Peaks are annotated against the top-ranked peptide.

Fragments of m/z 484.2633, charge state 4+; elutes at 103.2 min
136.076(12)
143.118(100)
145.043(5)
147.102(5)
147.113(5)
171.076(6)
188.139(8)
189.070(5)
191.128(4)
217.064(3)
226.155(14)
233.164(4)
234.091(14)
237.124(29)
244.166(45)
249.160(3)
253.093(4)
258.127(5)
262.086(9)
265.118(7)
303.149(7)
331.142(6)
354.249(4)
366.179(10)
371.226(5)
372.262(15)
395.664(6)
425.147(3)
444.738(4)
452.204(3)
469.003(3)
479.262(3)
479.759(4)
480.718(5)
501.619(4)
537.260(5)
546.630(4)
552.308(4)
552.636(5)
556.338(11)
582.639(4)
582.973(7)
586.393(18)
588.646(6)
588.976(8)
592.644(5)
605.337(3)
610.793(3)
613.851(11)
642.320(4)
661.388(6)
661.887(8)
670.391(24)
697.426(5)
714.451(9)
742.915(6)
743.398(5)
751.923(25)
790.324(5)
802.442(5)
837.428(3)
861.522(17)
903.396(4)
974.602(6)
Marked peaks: imm Y (136.08); a1 (143.12); y1 (147.11); y2-H2O (226.16); internal C(cam)T-CO (234.09); internal TY-CO (237.12); y2 (244.17); internal DH (253.09); internal C(cam)T (262.09); internal TY (265.12); a2 (303.15); b2 (331.14); y3-H2O (354.25); internal IDH (366.18); y9^3 (371.23); y3 (372.26); internal C(cam)TY (425.15); internal IDHL (479.26); precursor-H2O^4 (479.76); b7^2 (480.72); y12^3 (501.62); b8^2 (537.26); y9^2 (556.34); y5 (586.39); y14^3 (588.65); y14^3 M+1 (588.98); y10-NH3^2 (605.34); b9^2 (610.79); y10^2 (613.85); y11-H2O^2 (661.39); y11-H2O^2 M+1 (661.89); y11^2 (670.39); y6-NH3 (697.43); y6 (714.45); y12-H2O^2 (742.92); y12^2 (751.92); y13^2 (802.44); b13-NH3^2 (837.43); y7 (861.52); y8 (974.60)
Proposed peptides: {"(cam)-IC(cam)TYIDHLFQTIKPK": "fair"}

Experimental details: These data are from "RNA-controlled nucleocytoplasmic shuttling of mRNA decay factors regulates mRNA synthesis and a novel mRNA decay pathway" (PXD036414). Derived from Saccharomyces cerevisiae. FLAG-tagged Xrn1 interactome affinity purified from yeast, separated by SDS-PAGE, in-gel trypsin digestion, LC-MS/MS on Q Exactive. Conditions of this sample: treatment: anti-FLAG pull-down (bait Xrn1-FLAG); extract: SDS-PAGE in-gel tryptic digest. Proteolysis was carried out with trypsin. Spectra from Q Exactive, fragmentation method HCD.